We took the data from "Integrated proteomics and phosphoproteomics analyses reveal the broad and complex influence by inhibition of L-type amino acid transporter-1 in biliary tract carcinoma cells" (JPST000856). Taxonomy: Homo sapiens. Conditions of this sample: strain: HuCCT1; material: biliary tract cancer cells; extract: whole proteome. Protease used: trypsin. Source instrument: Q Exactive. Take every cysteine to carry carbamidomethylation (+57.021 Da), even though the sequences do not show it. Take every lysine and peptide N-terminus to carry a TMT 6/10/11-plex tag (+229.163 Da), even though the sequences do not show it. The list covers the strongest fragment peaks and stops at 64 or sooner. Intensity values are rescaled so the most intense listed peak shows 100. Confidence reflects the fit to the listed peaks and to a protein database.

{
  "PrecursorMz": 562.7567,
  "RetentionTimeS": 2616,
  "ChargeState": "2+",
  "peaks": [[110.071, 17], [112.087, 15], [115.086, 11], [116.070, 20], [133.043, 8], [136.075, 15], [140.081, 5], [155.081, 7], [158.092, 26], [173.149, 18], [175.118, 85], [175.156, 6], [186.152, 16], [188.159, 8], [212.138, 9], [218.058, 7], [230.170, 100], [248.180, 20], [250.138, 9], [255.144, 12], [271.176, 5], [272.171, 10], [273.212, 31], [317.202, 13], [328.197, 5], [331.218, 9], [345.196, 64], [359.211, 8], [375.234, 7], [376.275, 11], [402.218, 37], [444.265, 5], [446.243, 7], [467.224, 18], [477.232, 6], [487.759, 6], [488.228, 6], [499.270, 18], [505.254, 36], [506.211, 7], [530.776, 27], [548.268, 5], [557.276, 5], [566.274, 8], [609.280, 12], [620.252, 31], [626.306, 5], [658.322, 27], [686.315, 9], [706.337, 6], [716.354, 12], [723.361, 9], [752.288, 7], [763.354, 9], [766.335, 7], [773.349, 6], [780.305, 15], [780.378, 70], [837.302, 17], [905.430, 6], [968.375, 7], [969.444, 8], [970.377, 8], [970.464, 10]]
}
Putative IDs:
1. DCDCGLR	90%
Modifications: only the fixed ones
Monoisotopic mass: 1123.4953 Da
Share of listed intensity explained: 41%
Cleavages seen: 4 of 6
Protein: Suppressor of tumorigenicity 14 protein (ST14, Q9Y5Y6)
Organism: Homo sapiens
Observed mass: 1123.499 Da
Fragment matches: 230.170 [tag ion] | 175.118 [y(1)] | 345.196 [b(1)] | 505.254 [y(4)] | 620.252 [b(3)] | 158.092 [y(1)-NH3] | 837.302 [b(5)] | 112.087 [imm. R-NH3] | 780.305 [y(6)] | 317.202 [a(1)] | 133.043 [imm. C(cam)] | 488.228 [y(4)-NH3] | 477.232 [a(2)] | 328.197 [y(3)-NH3] | 271.176 [y(2)-NH3]